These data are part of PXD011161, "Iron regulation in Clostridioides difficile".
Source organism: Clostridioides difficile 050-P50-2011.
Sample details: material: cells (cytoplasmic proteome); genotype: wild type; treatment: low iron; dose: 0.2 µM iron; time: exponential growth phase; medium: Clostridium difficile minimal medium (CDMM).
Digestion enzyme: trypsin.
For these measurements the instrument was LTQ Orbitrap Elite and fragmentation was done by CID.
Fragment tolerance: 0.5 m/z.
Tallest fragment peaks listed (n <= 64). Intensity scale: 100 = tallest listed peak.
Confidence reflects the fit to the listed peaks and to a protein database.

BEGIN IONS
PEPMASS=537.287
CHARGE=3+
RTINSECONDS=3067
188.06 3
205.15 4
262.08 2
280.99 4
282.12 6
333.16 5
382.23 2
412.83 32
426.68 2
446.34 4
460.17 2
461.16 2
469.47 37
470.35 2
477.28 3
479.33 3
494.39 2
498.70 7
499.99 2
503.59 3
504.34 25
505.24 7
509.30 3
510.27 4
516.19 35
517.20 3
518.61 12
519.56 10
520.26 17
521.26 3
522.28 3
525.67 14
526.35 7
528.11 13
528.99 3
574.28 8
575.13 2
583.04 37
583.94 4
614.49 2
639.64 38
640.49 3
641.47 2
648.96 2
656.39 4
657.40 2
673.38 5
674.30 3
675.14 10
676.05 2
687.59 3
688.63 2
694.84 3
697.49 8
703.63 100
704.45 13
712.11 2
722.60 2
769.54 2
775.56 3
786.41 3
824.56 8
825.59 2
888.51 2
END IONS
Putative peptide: GM[Oxidation]GALNILPIHSQSR
Conf.: very strong
Monoisotopic mass: 1608.8406 Da | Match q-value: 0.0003 | Residues the ladder does not order: G3-A4, P9-H11, S12-R15
Peak labels:
ion	m/z
y4	477.28
y7	824.56
y7++	412.83
y8++	469.47
y9++	525.67
y10++	583.04
y11++	639.64
y13++	703.63
y14+++	518.61
b2	205.15
b4	333.16
b5	446.34
b7	673.38
b8	786.41
y10-H2O++ or y10-NH3++	574.28
y12++ or b13++	675.14
y7 isotope	825.59